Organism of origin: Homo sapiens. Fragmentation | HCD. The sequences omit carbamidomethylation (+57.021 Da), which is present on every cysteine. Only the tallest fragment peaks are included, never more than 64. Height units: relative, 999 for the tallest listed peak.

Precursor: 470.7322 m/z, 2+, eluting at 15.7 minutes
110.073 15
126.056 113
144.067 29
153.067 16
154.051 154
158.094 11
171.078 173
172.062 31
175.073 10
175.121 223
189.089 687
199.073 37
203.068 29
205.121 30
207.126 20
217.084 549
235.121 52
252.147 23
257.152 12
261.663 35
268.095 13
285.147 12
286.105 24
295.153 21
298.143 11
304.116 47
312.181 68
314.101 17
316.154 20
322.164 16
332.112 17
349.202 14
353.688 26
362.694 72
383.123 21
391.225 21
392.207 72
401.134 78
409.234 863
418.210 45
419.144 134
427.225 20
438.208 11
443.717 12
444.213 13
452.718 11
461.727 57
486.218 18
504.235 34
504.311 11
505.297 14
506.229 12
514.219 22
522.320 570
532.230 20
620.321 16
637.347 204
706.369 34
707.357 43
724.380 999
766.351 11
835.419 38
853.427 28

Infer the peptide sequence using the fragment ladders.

Charge 2+ and m/z 470.7322 put the neutral mass of the precursor at 939.450 Da.

The y series goes from the C-terminus, and its starting value is water plus a proton (19.018):
y1 175.121: +156.103 = R
y2 312.181: +137.060 = H
y3 409.234: +97.053 = P
y4 522.320: +113.086 = L/I
y5 637.347: +115.027 = D
y6 724.380: +87.033 = S
y7 853.427: +129.047 = E
From the end of the y ladder to the whole peptide (MH+): 87.03 = S

b ions read from the N-terminal end; the starting point is a proton (1.007):
b2 217.084: +216.077 = a gap (could be D + T, or E + S, in either order)
b3 304.116: +87.032 = S
b4 419.144: +115.028 = D
b5 532.230: +113.086 = L/I
b7 766.351: +234.121 = a gap (could be H + P, in either order)
How far from the last b ion to MH+ minus water? 156.10 = R

The matched sequence, SESDLPHR, has a theoretical mass of 939.441 Da. Caveat: nothing in these steps tells L from I.

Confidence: 0.99
Marked peaks: 110.073 [imm(H)], 158.094 [y1-NH3], 175.073 [internal SD-CO], 175.121 [y1], 189.089 [a2], 199.073 [b2-H2O], 203.068 [internal SD], 207.126 [internal PH-CO], 217.084 [b2], 235.121 [internal PH], 261.663 [y4++], 286.105 [b3-H2O], 295.153 [y2-NH3], 298.143 [internal SDL-H2O], 304.116 [b3], 312.181 [y2], 314.101 [internal ESD-H2O], 316.154 [internal SDL], 332.112 [internal ESD], 353.688 [y6-H2O++], 362.694 [y6++], 391.225 [y3-H2O], 392.207 [y3-NH3], 401.134 [b4-H2O], 409.234 [y3], 418.210 [y7-H2O++], 419.144 [b4], 461.727 [precursor-H2O++], 504.235 [a5], 504.311 [y4-H2O], 505.297 [y4-NH3], 514.219 [b5-H2O], 522.320 [y4], 532.230 [b5], 620.321 [y5-NH3], 637.347 [y5], 706.369 [y6-H2O], 707.357 [y6-NH3], 724.380 [y6], 766.351 [b7], 835.419 [y7-H2O], 853.427 [y7]